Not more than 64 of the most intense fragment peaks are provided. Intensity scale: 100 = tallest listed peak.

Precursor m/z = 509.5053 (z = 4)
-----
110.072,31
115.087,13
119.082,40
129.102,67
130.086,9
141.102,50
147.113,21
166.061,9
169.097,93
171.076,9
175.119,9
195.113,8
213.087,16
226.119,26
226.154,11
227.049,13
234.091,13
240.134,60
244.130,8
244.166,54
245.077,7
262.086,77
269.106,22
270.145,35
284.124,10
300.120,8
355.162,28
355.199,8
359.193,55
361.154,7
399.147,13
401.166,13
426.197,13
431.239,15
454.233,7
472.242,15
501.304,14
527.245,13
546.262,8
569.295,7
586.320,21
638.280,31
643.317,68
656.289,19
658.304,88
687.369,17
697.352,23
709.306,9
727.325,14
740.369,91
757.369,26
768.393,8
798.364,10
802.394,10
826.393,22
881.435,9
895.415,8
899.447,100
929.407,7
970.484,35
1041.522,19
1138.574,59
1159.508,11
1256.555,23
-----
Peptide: VKDEPQEAPAAPDADKEPK
Match confidence: confident, 99%
Not ruled out: none found
PTMs: none; Calculated mass: 2033.9906 Da; Mass error: +0.8 ppm; Intensity explained: 40%; Neutral mass: 2033.992 Da
Explained peaks: 899.447 y8+, 129.102 y1-H2O+, 240.134 int(APA), 1138.574 y11+, 244.166 y2+, 970.484 y9+, 355.162 int(EPQ), 697.352 b6+, 826.393 b7+, 147.113 y1+, 656.289 int(PDADKE), 1041.522 y10+, 687.369 y6+, 472.242 b4+, 501.304 y4+, 426.197 int(PQEA), 527.245 int(PDADK), 226.154 y2-H2O+, 284.124 int(APD), 802.394 y7+, 881.435 y8-H2O+, 130.086 y1-NH3+, 895.415 y17-H2O++, 355.199 y3-H2O+, 454.233 b4-H2O+, 569.295 b5+

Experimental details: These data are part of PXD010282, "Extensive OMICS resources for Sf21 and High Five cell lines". Organisms in this study: Spodoptera frugiperda and Trichoplusia ni. Sample details: strain: Sf21; material: cells; extract: tryptic peptides, high pH reversed-phase prefractionated; method: MaxQuant Andromeda peak list, HCD FTMS. Proteins were digested with trypsin. Fragments with a clear isotope pattern were recalculated as singly charged ions.